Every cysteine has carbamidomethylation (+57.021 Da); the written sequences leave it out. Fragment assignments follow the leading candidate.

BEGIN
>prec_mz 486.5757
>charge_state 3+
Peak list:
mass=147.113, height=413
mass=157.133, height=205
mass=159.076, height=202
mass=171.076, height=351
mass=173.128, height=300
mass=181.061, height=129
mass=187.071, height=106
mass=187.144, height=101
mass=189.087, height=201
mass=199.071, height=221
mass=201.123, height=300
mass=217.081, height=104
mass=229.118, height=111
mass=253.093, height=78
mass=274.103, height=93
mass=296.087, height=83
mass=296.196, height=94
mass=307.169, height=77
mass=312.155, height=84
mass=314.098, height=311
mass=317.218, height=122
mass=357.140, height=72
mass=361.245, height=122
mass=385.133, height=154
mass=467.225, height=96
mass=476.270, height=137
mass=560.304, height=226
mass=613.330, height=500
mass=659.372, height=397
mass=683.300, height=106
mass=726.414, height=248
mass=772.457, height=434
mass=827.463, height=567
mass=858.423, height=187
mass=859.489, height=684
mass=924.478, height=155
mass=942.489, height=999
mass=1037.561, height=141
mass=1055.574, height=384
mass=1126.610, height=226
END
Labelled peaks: 147.113 -> y1 +K; 361.245 -> y3 +TI; 476.270 -> y4 +D; 613.330 -> y5 +H; 307.169 -> y5^2+; 726.414 -> y6 +L; 827.463 -> y7 +T; 942.489 -> y8 +D; 1055.574 -> y9 +L; 1126.610 -> y10 +A; 217.081 -> b2 +ES; 924.478 -> y8-H2O; 1037.561 -> y9-H2O; 199.071 -> b2-H2O; 314.098 -> b3-H2O; 385.133 -> b4-H2O; 189.087 -> a2; 159.076 -> internal DA-CO; 187.071 -> internal DA; 201.123 -> internal LD-CO; 229.118 -> internal LD; 253.093 -> internal HD; 274.103 -> internal SDA; 467.225 -> internal DTLH
Possible peptides:
  ESDALDTLHDTIK, probability 99%
Molecular formula: C61H100N16O25
Calculated mass: 1456.7046 Da
Mass error: +0.5 ppm
Intensity explained: 62%
Backbone bonds with an ion: 10 of 12
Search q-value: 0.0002
Protein match: Eukaryotic translation initiation factor 3 subunit A (egl-45, P34339)
Measured neutral mass: 1456.705 Da
Stretches of unproven order: E1-S2, T11-I12

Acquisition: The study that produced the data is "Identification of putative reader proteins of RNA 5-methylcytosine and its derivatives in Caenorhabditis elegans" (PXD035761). Origin (species): Caenorhabditis elegans. The sample: material: whole worm lysate, RNA bait pulldown; time: gravid adult; medium: NGM plates with E. coli HB101. Digested with trypsin. Acquired on Q Exactive. Multiply charged fragments may be listed at their singly charged m/z, since the data were charge-deconvoluted.